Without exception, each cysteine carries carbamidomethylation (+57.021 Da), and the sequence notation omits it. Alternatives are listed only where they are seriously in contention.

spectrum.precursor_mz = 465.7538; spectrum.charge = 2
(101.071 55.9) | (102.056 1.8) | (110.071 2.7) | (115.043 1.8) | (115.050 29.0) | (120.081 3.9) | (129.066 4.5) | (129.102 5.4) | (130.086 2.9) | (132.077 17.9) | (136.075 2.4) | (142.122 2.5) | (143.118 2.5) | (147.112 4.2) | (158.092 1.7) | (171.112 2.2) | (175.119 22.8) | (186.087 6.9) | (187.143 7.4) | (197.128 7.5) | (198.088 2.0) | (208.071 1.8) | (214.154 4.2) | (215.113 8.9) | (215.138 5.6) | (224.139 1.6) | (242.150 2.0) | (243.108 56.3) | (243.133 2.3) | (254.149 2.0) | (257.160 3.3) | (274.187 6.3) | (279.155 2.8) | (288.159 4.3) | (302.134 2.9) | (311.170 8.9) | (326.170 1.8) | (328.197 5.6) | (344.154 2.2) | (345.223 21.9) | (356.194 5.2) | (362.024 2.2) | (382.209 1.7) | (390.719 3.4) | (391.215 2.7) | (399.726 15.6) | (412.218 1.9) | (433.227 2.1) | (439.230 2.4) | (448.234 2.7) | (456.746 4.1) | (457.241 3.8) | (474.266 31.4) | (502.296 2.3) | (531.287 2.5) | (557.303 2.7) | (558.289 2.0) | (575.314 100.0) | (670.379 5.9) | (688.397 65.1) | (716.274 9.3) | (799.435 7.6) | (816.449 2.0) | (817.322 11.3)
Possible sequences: {"GGQLTEAVR": "99%"}
Modified residues: none; Elemental formula: C38H67N13O14; Precursor mass error: +0.0 ppm; Matched intensity: 81%; Cleavages seen: 7 of 8; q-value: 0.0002
Fragment ions:
101.071,Imm-Q
102.056,Imm-E
115.050,b2+
143.118,int. AV-CO
158.092,y1-NH3+
171.112,int. AV
175.119,y1+
186.087,int. GQ
187.143,int. LT-CO
197.128,int. LT-H2O
214.154,int. QL-CO
215.113,a3+
215.138,int. LT
242.150,int. QL
243.108,b3+
257.160,y2-NH3+
274.187,y2+
279.155,y5-H2O++
288.159,y5++
302.134,int. TEA
328.197,y3-NH3+
345.223,y3+
356.194,b4+
399.726,y7-H2O++
439.230,b5-H2O+
456.746,precursor-H2O++
457.241,b5+
474.266,y4+
557.303,y5-H2O+
558.289,y5-NH3+
575.314,y5+
688.397,y6+
799.435,y7-NH3+
816.449,y7+

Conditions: The analysed material came from Marchantia polymorpha. Sample details: run type: fraction series; material: thallus with rhizoids; pooled conditions: Tak-1, Tak-2, Mpfer-1, Mpmri-1; extract: strong cation exchange fractionation; fraction: SCX fraction 6. The protease used was trypsin. Instrument = Q Exactive Plus; fragmentation = HCD.